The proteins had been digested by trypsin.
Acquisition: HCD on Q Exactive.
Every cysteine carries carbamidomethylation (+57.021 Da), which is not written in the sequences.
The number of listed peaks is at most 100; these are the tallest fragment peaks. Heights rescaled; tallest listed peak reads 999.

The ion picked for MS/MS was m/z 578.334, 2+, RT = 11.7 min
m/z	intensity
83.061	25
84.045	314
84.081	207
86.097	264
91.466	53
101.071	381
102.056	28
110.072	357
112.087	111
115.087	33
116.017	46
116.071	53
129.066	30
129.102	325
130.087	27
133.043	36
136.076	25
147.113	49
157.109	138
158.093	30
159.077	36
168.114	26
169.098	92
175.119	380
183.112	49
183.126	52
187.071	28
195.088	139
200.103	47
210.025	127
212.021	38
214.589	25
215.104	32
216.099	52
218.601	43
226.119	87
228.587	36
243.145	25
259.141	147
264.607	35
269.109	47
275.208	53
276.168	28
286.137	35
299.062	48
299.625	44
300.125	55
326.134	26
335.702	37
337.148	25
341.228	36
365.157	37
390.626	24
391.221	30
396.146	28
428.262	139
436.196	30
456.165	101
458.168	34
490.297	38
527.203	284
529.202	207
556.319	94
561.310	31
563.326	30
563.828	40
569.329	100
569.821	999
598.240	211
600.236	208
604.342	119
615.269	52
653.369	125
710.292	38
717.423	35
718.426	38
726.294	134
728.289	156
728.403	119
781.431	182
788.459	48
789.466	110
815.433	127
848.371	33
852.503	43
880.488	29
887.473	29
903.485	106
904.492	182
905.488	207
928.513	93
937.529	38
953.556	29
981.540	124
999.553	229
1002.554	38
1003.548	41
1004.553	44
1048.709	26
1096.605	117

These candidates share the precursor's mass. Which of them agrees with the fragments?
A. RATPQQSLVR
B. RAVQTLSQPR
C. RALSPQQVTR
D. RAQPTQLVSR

C, peptide RALSPQQVTR. b and y ions with a match: 4 for A, 5 for B, 13 for C and 4 for D.

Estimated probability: 0.99
Peak annotations:
ion	m/z
imm Q-NH3	84.045
imm L/I	86.097
imm Q	101.071
imm R-NH3	112.087
y1-H2O+	157.109
y1-NH3+	158.093
y1+	175.119
y2-NH3+	259.141
y2+	276.168
b3+	341.228
b7++	391.221
b4+	428.262
p-H2O++	569.329
p-NH3++	569.821
b6+	653.369
y6+	728.403
b7+	781.431
y7+	815.433
a8+	852.503
b8+	880.488
y8+	928.513
b9+	981.540
y9+	999.553